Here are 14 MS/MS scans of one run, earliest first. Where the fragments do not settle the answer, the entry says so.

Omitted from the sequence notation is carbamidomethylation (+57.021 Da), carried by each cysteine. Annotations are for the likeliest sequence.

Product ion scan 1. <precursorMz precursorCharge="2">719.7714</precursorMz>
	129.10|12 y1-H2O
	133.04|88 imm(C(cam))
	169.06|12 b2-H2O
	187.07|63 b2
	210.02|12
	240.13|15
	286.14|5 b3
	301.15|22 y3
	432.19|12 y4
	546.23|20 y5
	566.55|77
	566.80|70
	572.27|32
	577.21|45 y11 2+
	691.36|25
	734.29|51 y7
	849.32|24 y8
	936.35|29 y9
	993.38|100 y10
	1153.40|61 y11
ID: EGVCGSDGMNMN(-17.03)GK, 70% or anything else, 30%

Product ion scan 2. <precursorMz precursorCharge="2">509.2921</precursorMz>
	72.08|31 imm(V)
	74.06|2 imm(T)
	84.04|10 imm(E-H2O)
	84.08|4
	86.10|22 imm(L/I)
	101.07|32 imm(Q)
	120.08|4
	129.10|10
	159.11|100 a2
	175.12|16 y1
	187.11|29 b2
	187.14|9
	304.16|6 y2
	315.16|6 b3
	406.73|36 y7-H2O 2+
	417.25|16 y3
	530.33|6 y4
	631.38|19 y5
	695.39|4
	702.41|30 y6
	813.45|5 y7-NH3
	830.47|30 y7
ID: SVQATLLER with an M+1 precursor, 99%

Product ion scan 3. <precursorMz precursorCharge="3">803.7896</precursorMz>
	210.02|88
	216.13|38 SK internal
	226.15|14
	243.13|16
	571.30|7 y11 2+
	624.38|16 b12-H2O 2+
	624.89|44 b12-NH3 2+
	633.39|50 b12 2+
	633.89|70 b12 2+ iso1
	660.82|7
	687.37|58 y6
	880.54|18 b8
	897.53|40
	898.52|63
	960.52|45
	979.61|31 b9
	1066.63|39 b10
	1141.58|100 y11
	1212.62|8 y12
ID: LLRPAMVVVSKAPSAAQPSINEK with an M+3 precursor, 90%

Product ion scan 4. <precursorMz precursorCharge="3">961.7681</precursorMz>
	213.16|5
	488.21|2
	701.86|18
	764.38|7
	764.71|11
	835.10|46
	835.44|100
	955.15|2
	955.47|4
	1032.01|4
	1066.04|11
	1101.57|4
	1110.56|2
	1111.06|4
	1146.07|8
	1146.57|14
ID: no peptide assigned

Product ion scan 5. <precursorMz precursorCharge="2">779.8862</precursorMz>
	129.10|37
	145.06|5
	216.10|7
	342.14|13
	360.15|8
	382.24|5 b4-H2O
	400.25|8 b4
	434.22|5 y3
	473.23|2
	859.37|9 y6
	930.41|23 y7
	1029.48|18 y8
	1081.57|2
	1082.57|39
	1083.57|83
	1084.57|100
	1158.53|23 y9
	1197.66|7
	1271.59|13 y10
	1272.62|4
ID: GTKLEVAYFDQMR with an M+1 precursor, 99%

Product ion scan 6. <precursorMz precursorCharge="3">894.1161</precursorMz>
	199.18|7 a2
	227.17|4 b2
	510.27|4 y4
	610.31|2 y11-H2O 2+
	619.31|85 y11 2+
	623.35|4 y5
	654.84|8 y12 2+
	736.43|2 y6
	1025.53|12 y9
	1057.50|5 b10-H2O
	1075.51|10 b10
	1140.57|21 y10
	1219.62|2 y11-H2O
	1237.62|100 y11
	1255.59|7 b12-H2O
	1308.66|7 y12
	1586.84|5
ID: ILSETSLDESPTVAPN(+0.98)GTMLIYATR, 90%

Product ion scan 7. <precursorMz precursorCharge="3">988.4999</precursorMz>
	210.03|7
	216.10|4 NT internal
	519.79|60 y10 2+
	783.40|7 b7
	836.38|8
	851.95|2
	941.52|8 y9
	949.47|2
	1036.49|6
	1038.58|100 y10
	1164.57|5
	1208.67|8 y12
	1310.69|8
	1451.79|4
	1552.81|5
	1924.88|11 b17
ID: ADLREPTPYNTYTMTGLPPTPIAMVGR with an M+1 precursor, 60% or anything else, 40%

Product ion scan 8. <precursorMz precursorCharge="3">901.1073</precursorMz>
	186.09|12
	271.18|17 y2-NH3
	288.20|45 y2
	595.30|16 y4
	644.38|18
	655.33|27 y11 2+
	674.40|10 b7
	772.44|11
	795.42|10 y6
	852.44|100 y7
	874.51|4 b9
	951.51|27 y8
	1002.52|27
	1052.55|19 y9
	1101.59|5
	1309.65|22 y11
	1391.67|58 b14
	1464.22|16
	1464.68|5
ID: IGGHPVLSISEADDPCTVGSLFCLR with an M+1 precursor, 90%

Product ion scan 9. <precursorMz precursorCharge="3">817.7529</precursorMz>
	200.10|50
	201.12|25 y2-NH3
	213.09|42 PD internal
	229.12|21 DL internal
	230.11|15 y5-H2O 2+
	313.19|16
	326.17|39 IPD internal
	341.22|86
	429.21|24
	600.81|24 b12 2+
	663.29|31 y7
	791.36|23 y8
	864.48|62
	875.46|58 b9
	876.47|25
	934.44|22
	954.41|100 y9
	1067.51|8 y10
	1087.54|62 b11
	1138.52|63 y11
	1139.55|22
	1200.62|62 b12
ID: SEFVKGGGIPDLIAIYQDASGN(+0.98)AK, 75% or anything else, 25%

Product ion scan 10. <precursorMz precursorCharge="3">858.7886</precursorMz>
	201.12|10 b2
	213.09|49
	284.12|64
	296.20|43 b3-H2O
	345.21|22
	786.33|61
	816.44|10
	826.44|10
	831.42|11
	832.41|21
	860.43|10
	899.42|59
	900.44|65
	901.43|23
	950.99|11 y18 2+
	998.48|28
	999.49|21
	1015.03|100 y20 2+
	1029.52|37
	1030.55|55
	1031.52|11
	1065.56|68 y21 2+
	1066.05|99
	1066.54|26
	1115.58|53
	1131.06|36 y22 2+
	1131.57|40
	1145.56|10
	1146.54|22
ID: ISLMTGASLGNDLDKELTEAGVLAR, 55% or anything else, 45%

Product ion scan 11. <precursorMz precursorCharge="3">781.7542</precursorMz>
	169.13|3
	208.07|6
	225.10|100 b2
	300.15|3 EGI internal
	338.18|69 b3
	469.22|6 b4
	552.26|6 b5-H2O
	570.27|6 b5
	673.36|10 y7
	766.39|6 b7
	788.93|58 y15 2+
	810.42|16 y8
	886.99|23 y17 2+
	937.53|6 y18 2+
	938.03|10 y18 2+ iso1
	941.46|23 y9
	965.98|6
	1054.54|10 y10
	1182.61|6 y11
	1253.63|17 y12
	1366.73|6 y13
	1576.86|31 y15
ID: SHLMTPVPIIAQIMHAEGIGAR with an M+1 precursor, 99%

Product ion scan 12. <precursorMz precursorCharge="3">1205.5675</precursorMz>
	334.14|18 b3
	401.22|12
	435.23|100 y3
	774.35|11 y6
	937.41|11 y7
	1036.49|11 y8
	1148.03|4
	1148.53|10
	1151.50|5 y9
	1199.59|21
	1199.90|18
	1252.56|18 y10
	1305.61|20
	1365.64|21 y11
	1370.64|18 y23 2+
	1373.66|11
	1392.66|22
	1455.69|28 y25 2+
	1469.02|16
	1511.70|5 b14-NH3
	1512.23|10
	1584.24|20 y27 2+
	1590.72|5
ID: EFGIEQGLMTTIHAYTNDQVLTDVYHSDPYR with an M+1 precursor, 90%

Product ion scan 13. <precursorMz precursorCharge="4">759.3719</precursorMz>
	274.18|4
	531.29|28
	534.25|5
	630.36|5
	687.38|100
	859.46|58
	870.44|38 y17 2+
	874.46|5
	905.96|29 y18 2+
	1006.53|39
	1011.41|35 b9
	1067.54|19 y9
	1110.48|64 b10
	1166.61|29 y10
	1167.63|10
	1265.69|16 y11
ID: AYDADRDGFVIAGGGGM(+15.99)VVVEELEHALAR with an M+1 precursor, 90%

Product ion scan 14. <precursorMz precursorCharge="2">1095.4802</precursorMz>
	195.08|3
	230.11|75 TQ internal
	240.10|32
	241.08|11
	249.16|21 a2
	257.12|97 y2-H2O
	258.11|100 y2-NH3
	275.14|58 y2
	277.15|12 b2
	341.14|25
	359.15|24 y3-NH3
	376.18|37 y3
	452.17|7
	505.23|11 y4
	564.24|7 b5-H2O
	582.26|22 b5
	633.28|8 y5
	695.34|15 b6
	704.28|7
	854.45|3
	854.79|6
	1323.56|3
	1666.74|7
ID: YLSSMLFSDM(+15.99)FSEQETQQ with an M+3 precursor, 90%

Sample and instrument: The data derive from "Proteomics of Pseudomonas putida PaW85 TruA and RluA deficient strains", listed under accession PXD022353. Sampled organism(s): Pseudomonas putida KT2440. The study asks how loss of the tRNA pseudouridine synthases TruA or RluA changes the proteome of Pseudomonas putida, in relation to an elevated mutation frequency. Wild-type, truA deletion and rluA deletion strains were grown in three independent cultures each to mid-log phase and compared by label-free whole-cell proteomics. Sample details: strain: PaW85 (KT2440 isogenic); material: whole cells; genotype: truA deletion; medium: M9 glucose + casamino acids; time: mid-log phase. For digestion, trypsin was used. MS instrument: LTQ Orbitrap XL.